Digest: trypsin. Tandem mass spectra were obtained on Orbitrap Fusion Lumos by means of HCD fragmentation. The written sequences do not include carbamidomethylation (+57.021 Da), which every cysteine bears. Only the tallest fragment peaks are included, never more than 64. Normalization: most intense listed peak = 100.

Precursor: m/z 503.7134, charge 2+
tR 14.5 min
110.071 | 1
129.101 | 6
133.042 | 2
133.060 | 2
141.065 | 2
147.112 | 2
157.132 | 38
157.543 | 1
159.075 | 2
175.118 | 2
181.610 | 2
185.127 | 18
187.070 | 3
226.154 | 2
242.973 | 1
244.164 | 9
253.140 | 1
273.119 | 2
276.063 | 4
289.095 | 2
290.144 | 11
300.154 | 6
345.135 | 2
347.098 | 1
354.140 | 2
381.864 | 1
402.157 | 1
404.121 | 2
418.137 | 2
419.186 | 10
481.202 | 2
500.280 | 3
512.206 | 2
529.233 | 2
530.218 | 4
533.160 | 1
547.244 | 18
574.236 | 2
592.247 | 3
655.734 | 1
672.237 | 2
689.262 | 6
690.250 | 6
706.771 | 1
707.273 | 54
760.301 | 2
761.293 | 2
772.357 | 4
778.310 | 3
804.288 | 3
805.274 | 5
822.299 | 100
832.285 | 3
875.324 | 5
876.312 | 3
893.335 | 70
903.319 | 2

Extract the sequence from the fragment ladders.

Taking the precursor at m/z 503.7134 with its charge of 2+, we get a neutral mass of 1005.412 Da.

y-ion ladder, read starting at the C-terminus, from H2O plus a proton (19.018):
y2 290.144: +271.126 = perhaps D + R (order unknown)
y3 419.186: +129.042 = E
y4 547.244: +128.058 = Q
y5 707.273: +160.029 = C(+57.02)
y6 822.299: +115.026 = D
y7 893.335: +71.036 = A
What is left from the last y ion to MH+: 113.08 = L/I

b series, read from the N-terminus, beginning at a proton (1.007):
b2 185.127: +184.120 = perhaps A + L/I (order unknown)
b3 300.154: +115.027 = D

Putting the steps together: LADCQE{271.126}. This is not a full sequence. L = Leu or Ile.

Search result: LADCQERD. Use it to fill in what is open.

RD accounts for the 271.126 gap (calc. 271.128).
The peptide's calculated mass is 1005.419 Da.

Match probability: 99%
Labelled peaks:
- y2 +RD, 290.144
- y3 +E, 419.186
- y4 +Q, 547.244
- y5 +C, 707.273
- y5++, 354.140
- y6 +D, 822.299
- y7 +A, 893.335
- b2 +LA, 185.127
- b3 +D, 300.154
- y2-NH3, 273.119
- y3-NH3, 402.157
- y4-H2O, 529.233
- y4-NH3, 530.218
- y5-H2O, 689.262
- y5-NH3, 690.250
- y5-H2O++, 345.135
- y6-H2O, 804.288
- y6-NH3, 805.274
- y7-H2O, 875.324
- y7-NH3, 876.312
- a2, 157.132
- internal-AD-CO, 159.075
- internal-AD, 187.070
- internal-DC, 276.063
- internal-CQ, 289.095
- internal-ADC, 347.098
- internal-DCQ, 404.121
- internal-CQE, 418.137
- internal-DCQE, 533.160
- internal-CQER, 574.236
- immonium C(cam), 133.042